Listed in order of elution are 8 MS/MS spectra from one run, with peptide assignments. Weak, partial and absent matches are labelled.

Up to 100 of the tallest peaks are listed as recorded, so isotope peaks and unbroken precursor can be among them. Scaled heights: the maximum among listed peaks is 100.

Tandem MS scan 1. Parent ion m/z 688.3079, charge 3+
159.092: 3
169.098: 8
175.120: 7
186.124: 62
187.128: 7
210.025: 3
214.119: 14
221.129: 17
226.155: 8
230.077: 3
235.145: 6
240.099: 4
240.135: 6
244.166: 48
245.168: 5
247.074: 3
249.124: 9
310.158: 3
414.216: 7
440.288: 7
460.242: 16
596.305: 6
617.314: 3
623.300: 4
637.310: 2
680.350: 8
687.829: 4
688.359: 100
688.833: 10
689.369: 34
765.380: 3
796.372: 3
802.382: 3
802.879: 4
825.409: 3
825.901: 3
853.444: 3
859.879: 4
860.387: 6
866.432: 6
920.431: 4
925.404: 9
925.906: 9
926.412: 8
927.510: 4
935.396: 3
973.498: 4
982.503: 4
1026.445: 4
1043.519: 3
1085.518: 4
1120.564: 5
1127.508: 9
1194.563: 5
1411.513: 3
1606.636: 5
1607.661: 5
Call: NVMDDSDNNMTEKEPVPK
Probability correct: 0.90
Labelled peaks: 244.166 y2+ | 440.288 y4+ | 927.510 y8+ | 859.879 y15++ | 925.404 y16++ | 214.119 b2+ | 226.155 y2-H2O+ | 186.124 a2+ | 230.077 internal DN | 247.074 internal MD | 187.128 a2+ iso1 | 245.168 y2+ iso1 | 860.387 y15++ iso1 | 925.906 y16++ iso1 | 926.412 y16++ iso2

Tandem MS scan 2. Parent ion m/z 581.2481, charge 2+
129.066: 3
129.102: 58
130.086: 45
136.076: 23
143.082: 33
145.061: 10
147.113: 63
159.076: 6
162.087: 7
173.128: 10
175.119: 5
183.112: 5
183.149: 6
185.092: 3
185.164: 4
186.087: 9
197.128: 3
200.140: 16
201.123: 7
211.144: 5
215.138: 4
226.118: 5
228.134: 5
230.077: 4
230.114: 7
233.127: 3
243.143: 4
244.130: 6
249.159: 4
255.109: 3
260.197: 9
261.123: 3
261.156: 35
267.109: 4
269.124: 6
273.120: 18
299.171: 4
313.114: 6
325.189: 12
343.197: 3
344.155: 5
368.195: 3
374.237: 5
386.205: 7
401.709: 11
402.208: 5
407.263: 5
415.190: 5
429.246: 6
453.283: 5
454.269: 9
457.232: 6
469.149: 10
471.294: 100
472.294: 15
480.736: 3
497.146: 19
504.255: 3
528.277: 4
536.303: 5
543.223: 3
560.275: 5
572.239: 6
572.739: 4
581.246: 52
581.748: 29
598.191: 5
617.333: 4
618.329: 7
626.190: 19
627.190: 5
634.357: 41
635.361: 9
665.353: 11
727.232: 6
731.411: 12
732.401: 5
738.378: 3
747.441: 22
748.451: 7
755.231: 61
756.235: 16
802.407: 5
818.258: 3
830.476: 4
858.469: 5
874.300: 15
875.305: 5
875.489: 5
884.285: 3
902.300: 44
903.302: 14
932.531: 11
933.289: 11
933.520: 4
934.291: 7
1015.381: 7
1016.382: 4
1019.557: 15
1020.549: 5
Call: C[+39.9949]SEHEEFLK
Probability correct: 0.70
Labelled peaks: 147.113 y1+ | 260.197 y2+ | 407.263 y3+ | 536.303 y4+ | 665.353 y5+ | 802.407 y6+ | 401.709 y6++ | 497.146 b4+ | 626.190 b5+ | 755.231 b6+ | 902.300 b7+ | 1015.381 b8+ | 129.102 y1-H2O+ | 130.086 y1-NH3+ | 884.285 b7-H2O+ | 469.149 a4+ | 598.191 a5+ | 727.232 a6+ | 874.300 a7+ | 572.239 precursor-H2O++ | 581.246 precursor++ | 543.223 internal HEEF | 402.208 y6++ iso1 | 572.739 precursor-H2O++ iso1 | 581.748 precursor++ iso1 | 627.190 b5+ iso1 | 756.235 b6+ iso1 | 875.305 a7+ iso1 | 903.302 b7+ iso1 | 1016.382 b8+ iso1

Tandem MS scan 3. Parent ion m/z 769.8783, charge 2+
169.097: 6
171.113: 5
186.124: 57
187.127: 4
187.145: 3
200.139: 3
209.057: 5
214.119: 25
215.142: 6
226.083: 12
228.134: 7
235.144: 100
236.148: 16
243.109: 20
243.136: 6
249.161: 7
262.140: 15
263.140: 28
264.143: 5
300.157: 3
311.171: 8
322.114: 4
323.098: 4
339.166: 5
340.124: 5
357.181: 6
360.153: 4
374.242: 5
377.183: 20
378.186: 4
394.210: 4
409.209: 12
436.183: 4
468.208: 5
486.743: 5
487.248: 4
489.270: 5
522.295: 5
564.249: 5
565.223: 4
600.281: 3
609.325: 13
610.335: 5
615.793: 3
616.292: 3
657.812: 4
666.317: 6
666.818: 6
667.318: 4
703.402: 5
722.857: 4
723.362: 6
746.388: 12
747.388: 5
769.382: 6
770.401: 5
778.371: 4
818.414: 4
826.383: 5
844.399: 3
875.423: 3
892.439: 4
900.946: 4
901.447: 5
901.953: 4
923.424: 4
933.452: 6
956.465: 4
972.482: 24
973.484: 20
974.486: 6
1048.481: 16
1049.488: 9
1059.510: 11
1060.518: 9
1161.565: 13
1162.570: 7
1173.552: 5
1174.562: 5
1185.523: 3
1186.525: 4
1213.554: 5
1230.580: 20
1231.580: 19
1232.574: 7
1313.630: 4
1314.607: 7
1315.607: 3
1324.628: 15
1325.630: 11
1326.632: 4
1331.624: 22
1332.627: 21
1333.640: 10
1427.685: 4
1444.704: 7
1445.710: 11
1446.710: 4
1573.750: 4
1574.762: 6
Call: NVYLDDDTLDNLK via the M+1 peak
Probability correct: 0.99
Labelled peaks: 374.242 y3+ | 489.270 y4+ | 703.402 y6+ | 933.452 y8+ | 1048.481 y9+ | 1161.565 y10+ | 1324.628 y11+ | 214.119 b2+ | 377.183 b3+ | 360.153 b3-NH3+ | 186.124 a2+ | 187.127 a2+ iso1 | 378.186 b3+ iso1 | 1049.488 y9+ iso1 | 1162.570 y10+ iso1 | 1325.630 y11+ iso1 | 1326.632 y11+ iso2

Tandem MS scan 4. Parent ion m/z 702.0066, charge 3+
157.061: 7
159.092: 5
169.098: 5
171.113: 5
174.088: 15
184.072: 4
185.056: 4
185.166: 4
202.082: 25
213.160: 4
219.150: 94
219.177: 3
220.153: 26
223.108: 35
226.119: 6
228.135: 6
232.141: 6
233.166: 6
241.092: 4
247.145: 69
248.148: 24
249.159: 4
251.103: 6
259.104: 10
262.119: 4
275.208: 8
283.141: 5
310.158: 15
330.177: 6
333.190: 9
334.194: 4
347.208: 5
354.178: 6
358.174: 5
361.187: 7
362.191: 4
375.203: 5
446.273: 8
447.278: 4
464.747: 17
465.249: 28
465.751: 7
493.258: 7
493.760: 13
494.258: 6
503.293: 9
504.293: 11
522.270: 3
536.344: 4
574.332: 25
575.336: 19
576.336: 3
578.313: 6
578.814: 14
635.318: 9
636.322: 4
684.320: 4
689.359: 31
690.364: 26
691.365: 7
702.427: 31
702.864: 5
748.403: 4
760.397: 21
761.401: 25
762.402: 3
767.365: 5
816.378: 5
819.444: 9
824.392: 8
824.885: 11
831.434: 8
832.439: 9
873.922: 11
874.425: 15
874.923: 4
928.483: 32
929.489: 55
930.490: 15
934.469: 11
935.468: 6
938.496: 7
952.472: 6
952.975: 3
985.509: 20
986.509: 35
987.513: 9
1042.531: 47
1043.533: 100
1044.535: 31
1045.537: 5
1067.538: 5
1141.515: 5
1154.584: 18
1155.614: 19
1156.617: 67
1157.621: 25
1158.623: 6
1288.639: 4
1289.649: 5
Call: NSGVVNNMK[+226.0776]DALMNDKK
Probability correct: 0.40
Labelled peaks: 275.208 y2+ | 635.318 y5+ | 748.403 y6+ | 819.444 y7+ | 934.469 y8+ | 1288.639 y9+ | 767.365 y11++ | 824.392 y12++ | 873.922 y13++ | 202.082 b2+ | 259.104 b3+ | 358.174 b4+ | 816.378 b8+ | 184.072 b2-H2O+ | 185.056 b2-NH3+ | 241.092 b3-H2O+ | 174.088 a2+ | 330.177 a4+ | 636.322 y5+ iso1 | 874.425 y13++ iso1 | 874.923 y13++ iso2 | 935.468 y8+ iso1 | 1289.649 y9+ iso1

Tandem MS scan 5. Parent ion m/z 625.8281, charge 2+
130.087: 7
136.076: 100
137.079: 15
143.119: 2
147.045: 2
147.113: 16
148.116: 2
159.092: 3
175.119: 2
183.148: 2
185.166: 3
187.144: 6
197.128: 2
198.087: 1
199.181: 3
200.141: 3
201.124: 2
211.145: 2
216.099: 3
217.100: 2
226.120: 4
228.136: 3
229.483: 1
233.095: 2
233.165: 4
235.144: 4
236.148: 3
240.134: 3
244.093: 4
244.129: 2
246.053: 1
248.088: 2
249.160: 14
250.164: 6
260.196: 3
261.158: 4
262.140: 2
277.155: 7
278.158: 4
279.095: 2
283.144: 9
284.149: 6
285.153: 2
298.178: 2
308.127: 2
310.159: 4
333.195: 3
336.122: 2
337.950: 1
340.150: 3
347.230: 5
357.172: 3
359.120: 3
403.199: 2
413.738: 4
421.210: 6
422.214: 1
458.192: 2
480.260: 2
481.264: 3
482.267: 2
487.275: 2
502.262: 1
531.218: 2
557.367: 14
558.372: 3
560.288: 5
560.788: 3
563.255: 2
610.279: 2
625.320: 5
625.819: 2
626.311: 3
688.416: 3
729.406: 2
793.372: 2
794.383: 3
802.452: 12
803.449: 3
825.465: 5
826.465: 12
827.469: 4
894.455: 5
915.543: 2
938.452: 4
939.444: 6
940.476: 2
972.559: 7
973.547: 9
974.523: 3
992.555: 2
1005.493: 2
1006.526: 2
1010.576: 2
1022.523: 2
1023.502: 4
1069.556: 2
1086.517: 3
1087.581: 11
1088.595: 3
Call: YN[+0.9840]GINMPLSLK
Probability correct: 0.99
Labelled peaks: 147.113 y1+ | 260.196 y2+ | 347.230 y3+ | 557.367 y5+ | 688.416 y6+ | 802.452 y7+ | 915.543 y8+ | 972.559 y9+ | 1087.581 y10+ | 279.095 b2+ | 336.122 b3+ | 563.255 b5+ | 130.087 y1-NH3+ | 1069.556 y10-H2O+ | 1086.517 b10-H2O+ | 308.127 a3+ | 183.148 internal PL-CO | 200.141 internal IN-CO | 201.124 internal LS | 211.145 internal PL | 228.136 internal IN | 298.178 internal PLS | 136.076 immonium Y | 137.079 immonium Y iso1 | 148.116 y1+ iso1 | 558.372 y5+ iso1 | 803.449 y7+ iso1

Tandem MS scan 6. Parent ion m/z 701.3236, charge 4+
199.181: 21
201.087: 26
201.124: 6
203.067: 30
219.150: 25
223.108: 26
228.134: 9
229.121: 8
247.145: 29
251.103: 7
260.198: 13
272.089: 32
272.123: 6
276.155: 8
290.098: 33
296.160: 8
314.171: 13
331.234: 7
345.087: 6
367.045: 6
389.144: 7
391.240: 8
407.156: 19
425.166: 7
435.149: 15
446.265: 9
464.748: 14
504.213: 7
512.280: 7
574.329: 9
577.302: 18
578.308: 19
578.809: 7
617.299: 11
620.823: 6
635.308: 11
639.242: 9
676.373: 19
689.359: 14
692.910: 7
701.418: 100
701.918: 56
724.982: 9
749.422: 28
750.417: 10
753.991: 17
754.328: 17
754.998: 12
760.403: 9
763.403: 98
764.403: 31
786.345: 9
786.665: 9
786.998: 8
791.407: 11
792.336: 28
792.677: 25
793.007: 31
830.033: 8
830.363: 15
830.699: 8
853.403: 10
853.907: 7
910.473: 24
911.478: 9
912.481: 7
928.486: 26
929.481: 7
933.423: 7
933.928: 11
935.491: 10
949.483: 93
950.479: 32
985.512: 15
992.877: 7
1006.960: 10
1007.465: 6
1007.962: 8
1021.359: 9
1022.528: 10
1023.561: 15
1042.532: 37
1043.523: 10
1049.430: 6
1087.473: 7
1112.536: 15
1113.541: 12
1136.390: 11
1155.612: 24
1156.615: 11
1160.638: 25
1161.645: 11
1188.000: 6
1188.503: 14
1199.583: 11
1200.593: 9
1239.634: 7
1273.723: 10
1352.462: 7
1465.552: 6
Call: EALLDSC[+57.0215]FC[+57.0215]HDVDSELFKEDMLK via the M+1 peak
Probability correct: 0.99
Labelled peaks: 260.198 y2+ | 391.240 y3+ | 635.308 y5+ | 763.403 y6+ | 910.473 y7+ | 1023.561 y8+ | 512.280 y8++ | 1239.634 y10+ | 853.403 y14++ | 933.423 y15++ | 1006.960 y16++ | 724.982 y17+++ | 753.991 y18+++ | 1188.000 y19++ | 792.336 y19+++ | 830.033 y20+++ | 201.087 b2+ | 314.171 b3+ | 617.299 y5-H2O+ | 296.160 b3-H2O+ | 504.213 internal KEDM | 754.328 y18+++ iso1 | 764.403 y6+ iso1 | 792.677 y19+++ iso1 | 793.007 y19+++ iso2 | 830.363 y20+++ iso1 | 830.699 y20+++ iso2 | 853.907 y14++ iso1 | 911.478 y7+ iso1 | 912.481 y7+ iso2 | 933.928 y15++ iso1 | 1007.465 y16++ iso1 | 1007.962 y16++ iso2 | 1188.503 y19++ iso1

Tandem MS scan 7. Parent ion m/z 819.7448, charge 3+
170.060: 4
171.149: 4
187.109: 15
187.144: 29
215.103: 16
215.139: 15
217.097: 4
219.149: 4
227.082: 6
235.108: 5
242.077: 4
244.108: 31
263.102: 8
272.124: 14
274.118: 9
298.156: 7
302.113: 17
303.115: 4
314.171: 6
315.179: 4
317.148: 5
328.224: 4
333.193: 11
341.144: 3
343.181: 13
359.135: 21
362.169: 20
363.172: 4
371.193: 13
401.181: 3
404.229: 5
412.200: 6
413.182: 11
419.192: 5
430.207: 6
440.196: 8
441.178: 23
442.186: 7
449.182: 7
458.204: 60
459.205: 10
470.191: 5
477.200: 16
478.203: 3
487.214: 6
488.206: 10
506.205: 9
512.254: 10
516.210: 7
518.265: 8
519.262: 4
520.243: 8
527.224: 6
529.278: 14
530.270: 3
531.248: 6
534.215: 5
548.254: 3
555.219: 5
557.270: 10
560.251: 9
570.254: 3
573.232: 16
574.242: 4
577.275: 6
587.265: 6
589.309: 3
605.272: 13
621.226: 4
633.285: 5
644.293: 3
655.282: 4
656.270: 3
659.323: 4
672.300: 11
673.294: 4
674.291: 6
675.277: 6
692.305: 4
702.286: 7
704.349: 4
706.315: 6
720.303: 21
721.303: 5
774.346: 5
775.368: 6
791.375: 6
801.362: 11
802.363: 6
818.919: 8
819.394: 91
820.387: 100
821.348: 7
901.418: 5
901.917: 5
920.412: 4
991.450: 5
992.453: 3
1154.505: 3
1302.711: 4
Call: TLLVDLPGHADAVYAVDWSNDGK via the M+1 peak
Probability correct: 0.90
Labelled peaks: 520.243 y5+ | 706.315 y6+ | 821.348 y7+ | 920.412 y8+ | 991.450 y9+ | 1154.505 y10+ | 901.418 y17++ | 215.139 b2+ | 328.224 b3+ | 1302.711 b13+ | 187.109 y2-NH3+ | 187.144 a2+ | 901.917 y17++ iso1 | 992.453 y9+ iso1

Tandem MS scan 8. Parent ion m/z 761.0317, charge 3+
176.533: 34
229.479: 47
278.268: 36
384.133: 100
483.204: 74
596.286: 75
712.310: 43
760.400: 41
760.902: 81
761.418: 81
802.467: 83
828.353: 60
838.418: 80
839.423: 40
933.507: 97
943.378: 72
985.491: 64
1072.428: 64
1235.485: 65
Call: VQLSNDFDEYIMAIEQTIK with an aluminium ion in place of three protons (+23.958 Da); the site is not settled
Probability correct: 0.40
Labelled peaks: 802.467 y7+ | 933.507 y8+ | 828.353 b7+ | 943.378 b8+ | 1072.428 b9+ | 1235.485 b10+

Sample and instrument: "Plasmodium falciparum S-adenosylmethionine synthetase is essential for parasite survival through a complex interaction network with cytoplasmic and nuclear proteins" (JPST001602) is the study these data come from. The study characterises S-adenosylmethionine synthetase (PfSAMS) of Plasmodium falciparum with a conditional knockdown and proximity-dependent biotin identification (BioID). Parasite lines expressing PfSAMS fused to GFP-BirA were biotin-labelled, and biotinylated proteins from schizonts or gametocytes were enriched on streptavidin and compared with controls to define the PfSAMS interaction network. Experimental condition: organism: Plasmodium falciparum; strain: NF54; extract: streptavidin pull-down of biotinylated proteins; method: nanoLC-MS/MS Orbitrap Exploris 480 DDA positive mode. Protein digestion was performed with trypsin. Fragmentation was carried out by HCD.